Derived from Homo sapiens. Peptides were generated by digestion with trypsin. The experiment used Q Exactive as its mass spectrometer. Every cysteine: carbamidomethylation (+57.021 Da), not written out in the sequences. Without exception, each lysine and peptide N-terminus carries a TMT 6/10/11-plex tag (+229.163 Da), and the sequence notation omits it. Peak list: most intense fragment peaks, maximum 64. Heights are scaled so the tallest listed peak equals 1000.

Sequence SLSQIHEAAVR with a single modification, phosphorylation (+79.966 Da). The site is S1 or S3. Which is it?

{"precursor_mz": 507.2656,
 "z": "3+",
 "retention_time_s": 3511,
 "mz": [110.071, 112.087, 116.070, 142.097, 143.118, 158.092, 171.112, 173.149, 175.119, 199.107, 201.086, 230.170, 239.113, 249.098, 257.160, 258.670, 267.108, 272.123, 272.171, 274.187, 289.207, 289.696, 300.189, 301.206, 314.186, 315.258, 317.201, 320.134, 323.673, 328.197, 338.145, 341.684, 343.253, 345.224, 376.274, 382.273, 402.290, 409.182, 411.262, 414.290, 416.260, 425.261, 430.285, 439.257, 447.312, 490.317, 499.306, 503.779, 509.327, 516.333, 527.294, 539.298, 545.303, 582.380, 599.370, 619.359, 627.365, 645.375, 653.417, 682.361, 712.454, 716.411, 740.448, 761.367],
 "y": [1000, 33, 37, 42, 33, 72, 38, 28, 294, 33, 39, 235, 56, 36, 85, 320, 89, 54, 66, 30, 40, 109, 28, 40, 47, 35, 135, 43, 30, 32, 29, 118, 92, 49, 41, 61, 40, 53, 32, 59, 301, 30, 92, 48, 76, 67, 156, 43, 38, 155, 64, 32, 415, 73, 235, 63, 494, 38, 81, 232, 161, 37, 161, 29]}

Placement on S3 fits b1 at 317.201 and b2 at 430.285; placement on S1 does not. Modified at S3: SLS[Phospho]QIHEAAVR.

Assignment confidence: near certain
Ions assigned: 110.07 [immonium H] | 112.09 [immonium R-NH3] | 143.12 [internal AV-CO] | 158.09 [y1-NH3] | 171.11 [internal AV] | 175.12 [y1] | 201.09 [internal EA] | 230.17 [intact tag] | 239.11 [internal HE-CO] | 249.10 [internal HE-H2O] | 257.16 [y2-NH3] | 267.11 [internal HE] | 272.12 [internal EAA] | 274.19 [y2] | 289.21 [a1] | 317.20 [b1] | 320.13 [internal HEA-H2O] | 328.20 [y3-NH3] | 338.15 [internal HEA] | 341.68 [y6++] | 345.22 [y3] | 402.29 [a2] | 409.18 [internal HEAA] | 416.26 [y4] | 430.29 [b2] | 439.26 [b6-H3PO4++] | 499.31 [b3-H3PO4] | 503.78 [b7-H3PO4++] | 527.29 [y5-H2O] | 539.30 [b8-H3PO4++] | 545.30 [y5] | 627.37 [b4-H3PO4] | 682.36 [y6] | 740.45 [b5-H3PO4]